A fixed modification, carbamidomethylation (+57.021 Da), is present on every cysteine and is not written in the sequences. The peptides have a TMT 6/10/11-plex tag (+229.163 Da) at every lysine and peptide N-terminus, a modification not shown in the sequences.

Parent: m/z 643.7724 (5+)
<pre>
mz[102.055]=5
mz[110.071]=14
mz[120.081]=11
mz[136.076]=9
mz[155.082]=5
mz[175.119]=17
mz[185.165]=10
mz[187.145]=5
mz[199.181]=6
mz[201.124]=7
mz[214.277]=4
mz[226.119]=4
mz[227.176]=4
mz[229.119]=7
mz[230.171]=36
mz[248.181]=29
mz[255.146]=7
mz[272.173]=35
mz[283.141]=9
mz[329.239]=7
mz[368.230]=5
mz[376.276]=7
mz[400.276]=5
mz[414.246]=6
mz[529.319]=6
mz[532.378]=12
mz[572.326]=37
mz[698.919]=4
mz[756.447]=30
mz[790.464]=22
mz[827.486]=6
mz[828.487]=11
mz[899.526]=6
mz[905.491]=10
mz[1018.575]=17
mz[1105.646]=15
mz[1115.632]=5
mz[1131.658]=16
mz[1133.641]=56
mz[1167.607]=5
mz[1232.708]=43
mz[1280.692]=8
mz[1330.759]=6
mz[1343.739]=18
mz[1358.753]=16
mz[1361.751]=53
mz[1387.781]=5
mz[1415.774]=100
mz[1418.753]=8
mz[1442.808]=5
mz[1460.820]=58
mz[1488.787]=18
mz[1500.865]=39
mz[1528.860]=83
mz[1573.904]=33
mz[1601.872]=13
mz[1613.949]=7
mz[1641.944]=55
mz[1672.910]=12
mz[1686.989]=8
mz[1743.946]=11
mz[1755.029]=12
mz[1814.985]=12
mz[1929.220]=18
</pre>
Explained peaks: 1415.77 (b10); 1528.86 (b11); 1460.82 (y10); 1133.64 (b6); 1641.94 (b12); 1361.75 (y9); 1232.71 (y8); 1500.87 (a11); 230.17 (tag ion); 1573.90 (y11); 790.46 (y4); 1018.58 (y6); 175.12 (y1); 1358.75 (b9); 1131.66 (y7); 1105.65 (a6); 532.38 (y2); 1755.03 (b13); 905.49 (y5); 283.14 (internal-PGAG); 1686.99 (y12); 329.24 (b1); 201.12 (internal-VE-CO); 229.12 (internal-VE); 1613.95 (a12); 1330.76 (a9); 529.32 (b3); 199.18 (internal-LL-CO); 1387.78 (a10); 1115.63 (b6-H2O); 400.28 (b2); 1442.81 (y10-H2O); 102.06 (immonium E); 155.08 (internal-PG); 226.12 (internal-PGA); 227.18 (internal-LL)
Peptide: VAESCKPGAGLLLVETLLDEEKR
Probability: 0.99
Modifications: only the fixed ones; Formula: C133[13C]12H247N32[15N]3O43S; Theoretical neutral mass: 3213.8251 Da; Precursor mass error: +0.1 ppm; Bonds covered: 17 of 22; Protein: Probable bifunctional dTTP/UTP pyrophosphatase/methyltransferase protein (ASMTL, O95671); Order not fixed by the main ion series: S4-K6, P7-A9

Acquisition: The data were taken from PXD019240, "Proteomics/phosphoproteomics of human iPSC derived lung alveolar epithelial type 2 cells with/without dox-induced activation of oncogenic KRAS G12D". The sample originates from Homo sapiens. Sample details: strain: iPSC line with NKX2-1 GFP and SFTPC tdTomato reporters; material: iPSC-derived alveolar epithelial type 2 cells; genotype: doxycycline-inducible KRAS G12D in AAVS1; extract: whole proteome; tmt mix: doxycycline vs vehicle. The enzyme used for digestion was trypsin. Run on Q Exactive HF-X. Fragment peaks have been charge-reduced to 1+ wherever their charge could be determined.